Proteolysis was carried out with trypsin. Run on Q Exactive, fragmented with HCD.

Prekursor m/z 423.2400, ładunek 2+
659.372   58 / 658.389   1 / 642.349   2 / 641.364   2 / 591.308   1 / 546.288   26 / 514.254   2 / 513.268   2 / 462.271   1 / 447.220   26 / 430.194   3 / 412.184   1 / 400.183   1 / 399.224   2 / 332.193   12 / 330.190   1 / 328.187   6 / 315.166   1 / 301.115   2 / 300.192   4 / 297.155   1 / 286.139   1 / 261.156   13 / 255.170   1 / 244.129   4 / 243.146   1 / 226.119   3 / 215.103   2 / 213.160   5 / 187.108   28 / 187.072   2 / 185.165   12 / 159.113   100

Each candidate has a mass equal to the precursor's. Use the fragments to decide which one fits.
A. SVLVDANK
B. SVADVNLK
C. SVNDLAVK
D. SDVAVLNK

Final answer: A, SVLVDANK. Compare the matched b and y ions: 8 for A, 3 for B, 3 for C and 1 for D.

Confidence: very strong, 99%
Identified fragments: a2 = 159.11, VL-28 internal = 185.17, DA internal = 187.07, b2 = 187.11, VL internal = 213.16, VD internal = 215.10, y2-18 = 243.15, y2-17 = 244.13, y2 = 261.16, VDA internal = 286.14, b3 = 300.19, DAN internal = 301.12, y3-17 = 315.17, LVD internal = 328.19, y6(2+) = 330.19, y3 = 332.19, LVDA internal = 399.22, VDAN internal = 400.18, y4-17 = 430.19, y4 = 447.22, y5 = 546.29, y6-18 = 641.36, y6-17 = 642.35, y6 = 659.37